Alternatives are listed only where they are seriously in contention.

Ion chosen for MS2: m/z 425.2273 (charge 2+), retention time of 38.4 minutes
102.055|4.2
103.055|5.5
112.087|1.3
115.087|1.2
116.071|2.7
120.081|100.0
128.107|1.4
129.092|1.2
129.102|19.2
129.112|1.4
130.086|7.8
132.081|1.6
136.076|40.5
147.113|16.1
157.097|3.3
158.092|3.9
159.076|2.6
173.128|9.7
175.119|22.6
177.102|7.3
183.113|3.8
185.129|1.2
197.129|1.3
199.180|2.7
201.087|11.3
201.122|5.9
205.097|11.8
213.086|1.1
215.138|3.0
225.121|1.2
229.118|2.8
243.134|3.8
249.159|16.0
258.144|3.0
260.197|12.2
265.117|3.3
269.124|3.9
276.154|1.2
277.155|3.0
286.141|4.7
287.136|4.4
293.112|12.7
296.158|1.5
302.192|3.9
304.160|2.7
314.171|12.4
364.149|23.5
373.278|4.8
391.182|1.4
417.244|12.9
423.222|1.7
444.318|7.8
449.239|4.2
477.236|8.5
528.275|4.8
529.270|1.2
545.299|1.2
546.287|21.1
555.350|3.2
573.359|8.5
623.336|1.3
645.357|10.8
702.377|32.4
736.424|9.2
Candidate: FGVELER (prob. 0.99)
Precursor mass error: +1.0 ppm
Explained intensity: 52%
Protein's organism: Phaeodactylum tricornutum
Neutral mass: 848.440 Da
Order not fixed by the main ion series: V3-E4
Ion assignments: 175.119 [y1], 417.244 [y3], 645.357 [y5], 702.377 [y6], 205.097 [b2], 546.287 [b5], 158.092 [y1-NH3], 287.136 [y2-NH3], 528.275 [b5-H2O], 177.102 [a2], 129.102 [int GV-CO], 157.097 [int GV], 201.122 [int VE-CO], 215.138 [int EL-CO], 225.121 [int EL-H2O], 229.118 [int VE], 243.134 [int EL], 286.141 [int GVE], 102.055 [imm E], 112.087 [imm R-NH3], 120.081 [imm F], 129.112 [imm R]

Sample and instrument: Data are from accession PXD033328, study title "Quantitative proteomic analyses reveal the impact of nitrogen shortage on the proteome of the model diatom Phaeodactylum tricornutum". Taxon: Phaeodactylum tricornutum. 20 µg protein stacked in NuPAGE gel, in-gel trypsin digestion, tip-based strong cation exchange into 4 fractions, C18 desalting; nanoLC (Reprosil C18, 140 min gradient) on Q Exactive HF, data-dependent MS/MS. Recorded for this sample: strain: Pt1 CCMP2561; material: cells; time: 7 days. Enzymatic digestion was performed using trypsin. Note that the data were acquired on Q Exactive HF with HCD fragmentation.